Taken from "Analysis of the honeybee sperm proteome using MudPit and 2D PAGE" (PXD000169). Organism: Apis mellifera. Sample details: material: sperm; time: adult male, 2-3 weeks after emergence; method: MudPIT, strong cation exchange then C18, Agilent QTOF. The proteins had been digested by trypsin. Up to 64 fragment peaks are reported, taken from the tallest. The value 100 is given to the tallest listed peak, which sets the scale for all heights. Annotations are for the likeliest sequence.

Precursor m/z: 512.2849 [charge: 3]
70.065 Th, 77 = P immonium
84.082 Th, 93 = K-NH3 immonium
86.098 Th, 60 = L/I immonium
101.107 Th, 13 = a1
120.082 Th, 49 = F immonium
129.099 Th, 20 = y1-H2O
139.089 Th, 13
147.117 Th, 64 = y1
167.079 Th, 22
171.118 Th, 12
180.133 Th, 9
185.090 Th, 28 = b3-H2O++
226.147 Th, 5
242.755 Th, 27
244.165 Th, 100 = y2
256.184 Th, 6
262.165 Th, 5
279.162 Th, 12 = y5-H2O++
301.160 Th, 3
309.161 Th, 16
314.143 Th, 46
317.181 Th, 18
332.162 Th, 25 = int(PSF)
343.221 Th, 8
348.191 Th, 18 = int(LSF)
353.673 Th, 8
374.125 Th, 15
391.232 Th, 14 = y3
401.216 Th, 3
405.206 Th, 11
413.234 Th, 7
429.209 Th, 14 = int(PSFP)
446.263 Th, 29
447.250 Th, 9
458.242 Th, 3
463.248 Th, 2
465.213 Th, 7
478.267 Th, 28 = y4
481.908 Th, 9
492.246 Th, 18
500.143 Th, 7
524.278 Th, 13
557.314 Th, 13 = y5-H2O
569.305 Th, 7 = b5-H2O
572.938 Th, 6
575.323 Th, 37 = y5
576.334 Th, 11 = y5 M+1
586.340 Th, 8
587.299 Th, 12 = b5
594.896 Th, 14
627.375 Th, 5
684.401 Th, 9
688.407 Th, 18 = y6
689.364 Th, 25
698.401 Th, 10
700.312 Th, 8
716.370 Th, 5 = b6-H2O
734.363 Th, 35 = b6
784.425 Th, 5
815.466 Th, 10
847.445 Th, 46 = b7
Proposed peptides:
  KEELSFLLPSFPK | almost certain, 99%
Modifications: none
Elemental formula: C74H115N15O20
Calculated monoisotopic mass: 1533.8443 Da
Error: -7.4 ppm
Share of listed intensity explained: 65%
Source protein: ATP-dependent 6-phosphofructokinase (LOC724724, A0A7M7MPG4)
Position in protein: 19-31
Taxon: Apis mellifera
Neutral mass: 1533.833 Da
Order not fixed by the main ion series: K1-S5